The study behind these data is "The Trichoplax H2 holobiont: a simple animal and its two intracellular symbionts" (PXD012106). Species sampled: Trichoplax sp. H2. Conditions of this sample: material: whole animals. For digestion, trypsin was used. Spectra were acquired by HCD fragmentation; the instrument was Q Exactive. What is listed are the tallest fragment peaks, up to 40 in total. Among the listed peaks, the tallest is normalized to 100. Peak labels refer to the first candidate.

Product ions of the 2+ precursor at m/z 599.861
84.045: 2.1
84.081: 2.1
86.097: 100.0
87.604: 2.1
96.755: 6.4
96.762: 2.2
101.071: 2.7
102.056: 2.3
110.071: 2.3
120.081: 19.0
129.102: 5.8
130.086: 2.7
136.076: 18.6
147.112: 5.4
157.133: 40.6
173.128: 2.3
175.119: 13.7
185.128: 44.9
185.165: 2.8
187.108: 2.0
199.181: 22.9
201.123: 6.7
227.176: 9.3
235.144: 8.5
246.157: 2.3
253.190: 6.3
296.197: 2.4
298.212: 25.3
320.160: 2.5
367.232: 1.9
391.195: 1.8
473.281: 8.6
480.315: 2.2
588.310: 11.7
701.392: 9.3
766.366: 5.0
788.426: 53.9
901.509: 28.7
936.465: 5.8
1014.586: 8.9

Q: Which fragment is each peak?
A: 86.097 is L/I immonium, 788.426 is y7, 185.128 is b2, 157.133 is a2, 901.509 is y8, 298.212 is b3, 199.181 is int(II-CO), 175.119 is y1, 588.310 is y5, 227.176 is int(II), 701.392 is y6, 1014.586 is y9, 473.281 is y4, 201.123 is int(IS), 101.071 is Q immonium, 246.157 is y2, 173.128 is int(IS-CO), 480.315 is b5-H2O, 84.045 is Q-NH3 immonium

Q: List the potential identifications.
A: AIIISIDQVAR
Match confidence: 99%

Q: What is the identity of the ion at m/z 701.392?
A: Peak m/z 701.392 -> y6: the last 6 residues (IDQVAR), charge 1+.

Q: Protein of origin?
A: 15-hydroxyprostaglandin dehydrogenase [NAD(+)] (TRIADDRAFT_55815, B3RVX9, Trichoplax adhaerens), residues 219 to 229.